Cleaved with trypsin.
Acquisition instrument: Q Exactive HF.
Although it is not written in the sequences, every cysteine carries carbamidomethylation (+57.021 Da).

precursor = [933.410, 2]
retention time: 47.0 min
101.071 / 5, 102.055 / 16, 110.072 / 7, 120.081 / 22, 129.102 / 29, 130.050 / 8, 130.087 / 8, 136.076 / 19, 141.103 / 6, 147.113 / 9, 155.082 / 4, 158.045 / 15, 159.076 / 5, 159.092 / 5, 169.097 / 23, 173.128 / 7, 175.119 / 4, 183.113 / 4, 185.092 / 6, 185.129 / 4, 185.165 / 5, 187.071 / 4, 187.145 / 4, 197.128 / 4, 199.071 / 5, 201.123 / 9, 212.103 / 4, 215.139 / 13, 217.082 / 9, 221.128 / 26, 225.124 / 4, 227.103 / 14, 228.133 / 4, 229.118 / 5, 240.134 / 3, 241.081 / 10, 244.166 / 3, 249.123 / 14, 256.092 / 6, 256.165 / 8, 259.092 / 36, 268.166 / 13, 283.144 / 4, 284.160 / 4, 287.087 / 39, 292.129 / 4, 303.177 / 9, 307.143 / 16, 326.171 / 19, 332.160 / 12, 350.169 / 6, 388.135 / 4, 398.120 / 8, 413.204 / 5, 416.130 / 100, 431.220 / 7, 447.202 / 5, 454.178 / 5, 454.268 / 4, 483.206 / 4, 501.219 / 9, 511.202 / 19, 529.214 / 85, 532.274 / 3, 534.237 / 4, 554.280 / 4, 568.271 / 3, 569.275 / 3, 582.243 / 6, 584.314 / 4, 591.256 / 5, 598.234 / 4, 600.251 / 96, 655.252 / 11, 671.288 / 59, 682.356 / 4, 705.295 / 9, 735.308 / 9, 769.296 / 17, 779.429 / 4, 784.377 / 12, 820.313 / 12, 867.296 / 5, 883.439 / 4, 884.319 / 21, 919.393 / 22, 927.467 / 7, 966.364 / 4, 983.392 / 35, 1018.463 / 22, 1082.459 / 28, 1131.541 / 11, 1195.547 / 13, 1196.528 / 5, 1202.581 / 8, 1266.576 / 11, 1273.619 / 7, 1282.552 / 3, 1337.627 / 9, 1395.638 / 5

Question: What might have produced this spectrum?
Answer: {"(ac)-DEEIAALVVDNGSGM(ox)CK": 0.90}

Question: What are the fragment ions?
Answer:
m/z 102.055: immonium E
m/z 129.102: y_1-18
m/z 130.050: a_1
m/z 130.087: y_1-17
m/z 147.113: y_1
m/z 158.045: b_1
m/z 185.129: int IA
m/z 256.165: int IAA
m/z 259.092: a_2
m/z 287.087: b_2
m/z 307.143: y_2
m/z 388.135: a_3
m/z 398.120: b_3-18
m/z 416.130: b_3
m/z 447.202: y_4-64
m/z 454.178: y_3
m/z 501.219: a_4
m/z 511.202: y_4
m/z 529.214: b_4
m/z 534.237: y_5-64
m/z 582.243: b_5-18
m/z 591.256: y_6-64
m/z 598.234: y_5
m/z 600.251: b_5
m/z 655.252: y_6
m/z 671.288: b_6
m/z 705.295: y_7-64
m/z 769.296: y_7
m/z 784.377: b_7
m/z 867.296: y_8-17
m/z 883.439: b_8
m/z 884.319: y_8
m/z 919.393: y_9-64
m/z 966.364: y_9-17
m/z 983.392: y_9
m/z 1018.463: y_10-64
m/z 1082.459: y_10
m/z 1131.541: y_11-64
m/z 1195.547: y_11
m/z 1202.581: y_12-64
m/z 1266.576: y_12
m/z 1273.619: y_13-64
m/z 1337.627: y_13
m/z 1395.638: b_14-17

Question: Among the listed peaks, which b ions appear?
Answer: b1, b2, b3, b4, b5, b6, b7 and b8.

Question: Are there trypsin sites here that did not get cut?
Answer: Count: 0.

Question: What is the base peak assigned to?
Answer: Assignment for m/z 416.130: b_3, i.e. the first 3 residues (DEE), charge 1+.

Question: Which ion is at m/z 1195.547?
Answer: The identity of the m/z 1195.547 peak is y_11: the last 11 residues (LVVDNGSGMCK), charge 1+.